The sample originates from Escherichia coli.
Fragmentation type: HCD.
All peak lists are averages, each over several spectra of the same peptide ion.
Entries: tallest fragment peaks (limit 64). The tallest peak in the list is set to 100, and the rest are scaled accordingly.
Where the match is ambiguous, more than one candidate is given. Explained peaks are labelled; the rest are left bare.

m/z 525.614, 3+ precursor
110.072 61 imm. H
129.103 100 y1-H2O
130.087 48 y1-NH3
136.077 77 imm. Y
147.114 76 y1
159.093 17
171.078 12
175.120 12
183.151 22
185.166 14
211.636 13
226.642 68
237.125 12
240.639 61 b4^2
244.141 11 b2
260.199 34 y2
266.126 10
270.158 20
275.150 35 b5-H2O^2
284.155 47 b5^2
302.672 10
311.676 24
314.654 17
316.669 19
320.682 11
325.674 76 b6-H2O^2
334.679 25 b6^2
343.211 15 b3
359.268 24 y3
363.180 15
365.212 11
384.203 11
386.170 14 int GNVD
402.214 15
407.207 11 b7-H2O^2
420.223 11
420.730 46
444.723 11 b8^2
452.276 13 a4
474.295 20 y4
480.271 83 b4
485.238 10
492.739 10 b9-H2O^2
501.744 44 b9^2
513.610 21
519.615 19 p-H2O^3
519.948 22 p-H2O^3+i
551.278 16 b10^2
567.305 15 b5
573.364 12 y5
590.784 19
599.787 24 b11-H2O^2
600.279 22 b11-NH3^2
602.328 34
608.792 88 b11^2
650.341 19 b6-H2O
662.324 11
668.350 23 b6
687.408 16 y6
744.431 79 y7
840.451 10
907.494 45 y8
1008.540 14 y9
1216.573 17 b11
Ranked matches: {"SRVHSTYGNVDVLK": "99%"}
Modifications: none
Molecular formula: C68H111N21O22
Calculated mass: 1573.8213 Da
Intensity explained: 73%
From protein: Dimethyl sulfoxide reductase DmsA (dmsA, P18775)
Protein positions: 704-717
Organism: Escherichia coli
Order taken from the database: S1-R2